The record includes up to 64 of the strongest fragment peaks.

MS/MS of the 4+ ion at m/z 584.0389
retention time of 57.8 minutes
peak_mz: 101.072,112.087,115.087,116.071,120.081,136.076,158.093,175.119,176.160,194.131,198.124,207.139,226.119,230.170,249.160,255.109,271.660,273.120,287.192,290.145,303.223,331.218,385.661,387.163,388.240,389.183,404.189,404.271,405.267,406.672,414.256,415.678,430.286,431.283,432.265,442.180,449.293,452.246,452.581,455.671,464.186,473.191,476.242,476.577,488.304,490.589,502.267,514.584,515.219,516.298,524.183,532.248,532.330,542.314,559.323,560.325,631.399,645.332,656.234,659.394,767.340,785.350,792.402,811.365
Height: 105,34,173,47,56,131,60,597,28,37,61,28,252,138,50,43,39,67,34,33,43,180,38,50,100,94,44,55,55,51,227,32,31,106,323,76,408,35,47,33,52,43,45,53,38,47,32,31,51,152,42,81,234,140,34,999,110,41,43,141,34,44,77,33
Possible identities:
1) [TMT6plex]-TTQVPQYILDDFIQNDR + a calcium ion in place of two protons (+37.947 Da) (site open) - 0.90
Source protein: ATP-dependent RNA helicase A (Dhx9, O70133) | Location: 420-436
Fragment annotation: 175.119 is y1 | 290.145 is y2 | 404.189 is y3 | 532.248 is y4 | 645.332 is y5 | 792.402 is y6 | 473.191 is y7++ | 331.218 is b1 | 432.265 is b2 | 560.325 is b3 | 659.394 is b4 | 158.093 is y1-NH3 | 273.120 is y2-NH3 | 387.163 is y3-NH3 | 515.219 is y4-NH3 | 464.186 is y7-H2O++ | 414.256 is b2-H2O | 542.314 is b3-H2O | 303.223 is a1 | 404.271 is a2 | 532.330 is a3 | 631.399 is a4 | 198.124 is int PQ-CO | 226.119 is int PQ | 389.183 is int PQY | 502.267 is int PQYI | 101.072 is imm. Q | 112.087 is imm. R-NH3 | 120.081 is imm. F | 136.076 is imm. Y | 230.170 is cleaved tag

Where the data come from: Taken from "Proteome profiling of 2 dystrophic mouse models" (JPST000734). Species sampled: Mus musculus. Experimental condition: strain: C57BL/6 background; material: tibialis anterior muscle; health: mixed: healthy and Duchenne muscular dystrophy models; multiplexed genotypes: wild type, mdx, mdx52 (3 mice each); fraction: IEF fraction 17. Cleaved with trypsin. Data were collected with HCD fragmentation on Q Exactive.